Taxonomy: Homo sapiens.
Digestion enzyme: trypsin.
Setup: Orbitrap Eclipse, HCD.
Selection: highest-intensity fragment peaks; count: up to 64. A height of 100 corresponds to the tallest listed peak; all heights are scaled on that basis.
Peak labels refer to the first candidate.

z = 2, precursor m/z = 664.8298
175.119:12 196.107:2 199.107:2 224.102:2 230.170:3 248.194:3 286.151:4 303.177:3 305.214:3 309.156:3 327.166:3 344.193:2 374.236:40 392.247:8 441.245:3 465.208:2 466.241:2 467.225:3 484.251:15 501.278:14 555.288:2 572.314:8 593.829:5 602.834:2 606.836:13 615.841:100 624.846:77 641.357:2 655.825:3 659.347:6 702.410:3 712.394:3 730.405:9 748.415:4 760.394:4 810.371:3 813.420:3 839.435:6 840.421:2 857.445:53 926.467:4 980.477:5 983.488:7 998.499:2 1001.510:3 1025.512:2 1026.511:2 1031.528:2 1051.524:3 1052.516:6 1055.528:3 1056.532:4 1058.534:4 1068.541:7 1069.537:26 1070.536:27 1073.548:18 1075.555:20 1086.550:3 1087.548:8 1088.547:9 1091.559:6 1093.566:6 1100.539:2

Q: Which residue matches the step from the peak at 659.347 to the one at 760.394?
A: The step is 101.047; threonine (T) has residue mass 101.048 and matches it.

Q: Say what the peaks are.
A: 175.119 y1 +R, 303.177 y2 +Q, 501.278 y4 +PT, 572.314 y5 +A, 659.347 y6 +S, 760.394 y7 +T, 857.445 y8 +P, 286.151 y2-NH3, 484.251 y4-NH3, 555.288 y5-NH3, 839.435 y8-H2O, 840.421 y8-NH3, 730.405 b5-H3PO4, 810.371 b5-H2O, 615.841 parent-H3PO4++, 655.825 parent-H2O++, 309.156 internal PTQ-H2O, 327.166 internal PTQ, 305.214 cleaved tag

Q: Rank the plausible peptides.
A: (+304.21)-S(+79.97)PTSAPTQR
Conf.: confident, 99%

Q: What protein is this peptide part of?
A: Tensin-2 (TNS2, Q63HR2), residues 931 to 939.

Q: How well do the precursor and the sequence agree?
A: Taking 664.8302 as the calculated m/z, the error equals -0.6 ppm.

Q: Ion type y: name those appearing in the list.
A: y1, y2, y4, y5, y6, y7 and y8.